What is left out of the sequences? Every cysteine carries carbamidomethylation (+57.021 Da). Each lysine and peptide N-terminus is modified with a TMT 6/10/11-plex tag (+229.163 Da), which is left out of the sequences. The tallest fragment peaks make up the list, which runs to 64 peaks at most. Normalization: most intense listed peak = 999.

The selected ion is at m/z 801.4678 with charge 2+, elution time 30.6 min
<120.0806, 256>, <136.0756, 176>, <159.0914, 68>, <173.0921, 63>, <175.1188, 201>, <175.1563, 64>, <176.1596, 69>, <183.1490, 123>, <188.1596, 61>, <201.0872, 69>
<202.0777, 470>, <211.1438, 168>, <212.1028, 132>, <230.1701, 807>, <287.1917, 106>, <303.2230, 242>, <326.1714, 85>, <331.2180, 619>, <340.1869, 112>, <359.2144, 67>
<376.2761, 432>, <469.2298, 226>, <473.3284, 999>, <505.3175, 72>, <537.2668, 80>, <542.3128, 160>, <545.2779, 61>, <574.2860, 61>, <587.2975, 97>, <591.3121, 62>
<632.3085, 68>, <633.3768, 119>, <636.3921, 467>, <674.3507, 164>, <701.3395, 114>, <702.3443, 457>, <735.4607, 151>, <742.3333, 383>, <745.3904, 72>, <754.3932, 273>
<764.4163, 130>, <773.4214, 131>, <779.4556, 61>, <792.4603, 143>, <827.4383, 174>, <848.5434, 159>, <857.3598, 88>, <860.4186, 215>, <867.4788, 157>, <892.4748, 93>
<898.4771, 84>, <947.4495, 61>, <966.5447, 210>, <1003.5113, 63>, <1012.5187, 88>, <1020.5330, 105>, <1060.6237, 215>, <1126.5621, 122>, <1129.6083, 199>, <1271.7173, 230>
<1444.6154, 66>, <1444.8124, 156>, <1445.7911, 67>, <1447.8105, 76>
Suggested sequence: TPNPDLVYPK (99%)
Mods: only the fixed ones | Theoretical neutral mass: 1600.9230 Da | Mass error: -1.2 ppm | Intensity explained: 51% | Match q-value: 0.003 | Precursor neutral mass: 1600.921 Da | Residues whose order the peaks leave open: P2-N3, P4-D5
What each peak is: y1 (376.2761), y2 (473.3284), y3 (636.3921), y4 (735.4607), y5 (848.5434), y7 (1060.6237), y9 (1271.7173), b1 (331.2180), b3 (542.3128), b5 (754.3932), b6 (867.4788), b7 (966.5447), b8 (1129.6083), a1 (303.2230), precursor-H2O 2+ (792.4603), int. PN (212.1028), int. PDL (326.1714), int. PNPDL (537.2668), imm(Y) (136.0756), intact tag (230.1701)

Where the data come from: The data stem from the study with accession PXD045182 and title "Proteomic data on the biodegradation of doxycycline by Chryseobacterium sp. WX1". Biological source: Chryseobacterium sp. P567. Conditions of this sample: strain: WX1; material: cells; time: 24 h; medium: doxycycline degradation medium. The sample was digested using trypsin. Measured on Orbitrap Exploris 480 (HCD).